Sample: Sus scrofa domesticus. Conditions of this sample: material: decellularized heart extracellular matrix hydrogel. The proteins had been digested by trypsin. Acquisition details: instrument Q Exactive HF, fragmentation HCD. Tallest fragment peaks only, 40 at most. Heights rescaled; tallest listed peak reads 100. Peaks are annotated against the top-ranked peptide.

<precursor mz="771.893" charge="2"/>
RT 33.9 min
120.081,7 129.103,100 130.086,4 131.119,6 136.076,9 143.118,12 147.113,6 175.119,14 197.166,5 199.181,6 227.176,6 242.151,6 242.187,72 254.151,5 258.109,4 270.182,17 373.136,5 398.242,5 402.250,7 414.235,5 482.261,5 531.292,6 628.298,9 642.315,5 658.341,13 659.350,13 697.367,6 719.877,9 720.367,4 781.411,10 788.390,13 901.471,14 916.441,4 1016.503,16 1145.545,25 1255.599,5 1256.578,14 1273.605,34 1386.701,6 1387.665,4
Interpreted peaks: {"y1": 175.119, "y3": 402.250, "y4": 531.292, "y5": 659.350, "y6": 788.390, "y7": 901.471, "y8": 1016.503, "y9": 1145.545, "y10": 1273.605, "y11": 1386.701, "b2": 270.182, "b3": 398.242, "b5": 642.315, "y10-H2O": 1255.599, "y10-NH3": 1256.578, "y10-H2O 2+": 628.298, "a1": 129.103, "a2": 242.187, "internal LQ": 242.151, "internal QE": 258.109, "internal QED": 373.136}
Possible sequences: {"[Carbamidomethyl]-VLQEDLEQEQVR": 0.80}
Measured neutral mass: 1541.771 Da